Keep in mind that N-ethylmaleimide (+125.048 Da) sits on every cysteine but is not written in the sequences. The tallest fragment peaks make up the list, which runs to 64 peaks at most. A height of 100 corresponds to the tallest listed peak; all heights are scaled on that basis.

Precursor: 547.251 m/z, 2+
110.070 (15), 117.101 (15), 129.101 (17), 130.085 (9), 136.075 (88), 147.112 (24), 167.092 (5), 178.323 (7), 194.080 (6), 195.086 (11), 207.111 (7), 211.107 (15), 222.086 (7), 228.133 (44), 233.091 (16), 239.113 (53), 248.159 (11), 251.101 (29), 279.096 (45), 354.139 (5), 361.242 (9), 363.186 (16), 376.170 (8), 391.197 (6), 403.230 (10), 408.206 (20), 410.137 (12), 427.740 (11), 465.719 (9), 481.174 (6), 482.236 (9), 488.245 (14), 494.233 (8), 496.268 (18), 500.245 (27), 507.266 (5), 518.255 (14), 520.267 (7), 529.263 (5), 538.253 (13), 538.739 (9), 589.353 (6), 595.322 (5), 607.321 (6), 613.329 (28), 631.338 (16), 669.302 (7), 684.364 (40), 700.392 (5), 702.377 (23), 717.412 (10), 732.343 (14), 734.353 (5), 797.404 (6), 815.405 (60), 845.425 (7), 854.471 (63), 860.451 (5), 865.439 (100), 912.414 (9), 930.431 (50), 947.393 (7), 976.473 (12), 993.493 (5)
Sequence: YDMALHTDK
Estimated confidence: near certain, 99%
Mods: none | Formula: C47H72N12O16S | Theoretical neutral mass: 1092.4910 Da | Backbone bonds with an ion: 7 of 8 | Measured neutral mass: 1092.487 Da
Peaks accounted for: 147.11 is y1, 363.19 is y3, 500.25 is y4, 613.33 is y5, 684.36 is y6, 815.41 is y7, 408.21 is y7(2+), 930.43 is y8, 465.72 is y8(2+), 279.10 is b2, 410.14 is b3, 481.17 is b4, 947.39 is b8, 129.10 is y1-H2O, 130.09 is y1-NH3, 482.24 is y4-H2O, 595.32 is y5-H2O, 912.41 is y8-H2O, 251.10 is a2, 538.74 is parent-NH3(2+), 239.11 is int. HT, 354.14 is int. HTD, 110.07 is imm H, 136.08 is imm Y

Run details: The study's record names Yarrowia lipolytica and Rhodotorula toruloides. Sample conditions: strain: IFO0880; material: cells; method: label-free data-dependent acquisition, Orbitrap Fusion Lumos. Digestion of the proteins employed trypsin. MS2 fragmentation method: HCD.